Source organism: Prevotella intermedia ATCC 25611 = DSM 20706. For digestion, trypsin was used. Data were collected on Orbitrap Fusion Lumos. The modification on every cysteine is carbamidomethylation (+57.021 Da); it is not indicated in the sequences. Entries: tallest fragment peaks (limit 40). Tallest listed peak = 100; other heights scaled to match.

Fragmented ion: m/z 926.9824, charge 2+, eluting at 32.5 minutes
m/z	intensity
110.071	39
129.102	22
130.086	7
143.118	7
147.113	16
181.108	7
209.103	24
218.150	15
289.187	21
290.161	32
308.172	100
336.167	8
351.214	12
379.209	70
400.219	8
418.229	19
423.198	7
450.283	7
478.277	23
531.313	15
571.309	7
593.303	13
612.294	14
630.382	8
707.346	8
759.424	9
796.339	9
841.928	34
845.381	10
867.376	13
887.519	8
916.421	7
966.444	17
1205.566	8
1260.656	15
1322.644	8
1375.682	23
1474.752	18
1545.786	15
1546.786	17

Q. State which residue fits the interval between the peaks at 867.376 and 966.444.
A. A gap of 99.068 fits valine (V), residue mass 99.068.

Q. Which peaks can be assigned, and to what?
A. 147.113 [y1 +K], 218.150 [y2 +A], 289.187 [y3 +A], 418.229 [y4 +E], 531.313 [y5 +I], 630.382 [y6 +V], 759.424 [y7 +E], 887.519 [y8 +K], 1260.656 [y11 +NCV], 1375.682 [y12 +D], 1474.752 [y13 +V], 1545.786 [y14 +A], 841.928 [y15^2 +H], 308.172 [b3 +AVH], 379.209 [b4 +A], 478.277 [b5 +V], 593.303 [b6 +D], 707.346 [b7 +N], 867.376 [b8 +C], 966.444 [b9 +V], 612.294 [b11^2 +KE], 1322.644 [b12 +V], 129.102 [y1-H2O], 130.086 [y1-NH3], 400.219 [y4-H2O], 290.161 [b3-H2O], 1205.566 [b11-H2O], 143.118 [a2], 351.214 [a4], 450.283 [a5], 181.108 [internal-HA-CO], 209.103 [internal-HA], 423.198 [internal-HAVD], 110.071 [imm H], 1546.786 [y14 M+1]

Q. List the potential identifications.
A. AVHAVDNCVKEVIEAAK (prob. 0.99)

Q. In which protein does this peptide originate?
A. 2,3-bisphosphoglycerate-independent phosphoglycerate mutase (gpmI, A0A0S3UKU6), residues 410 to 426.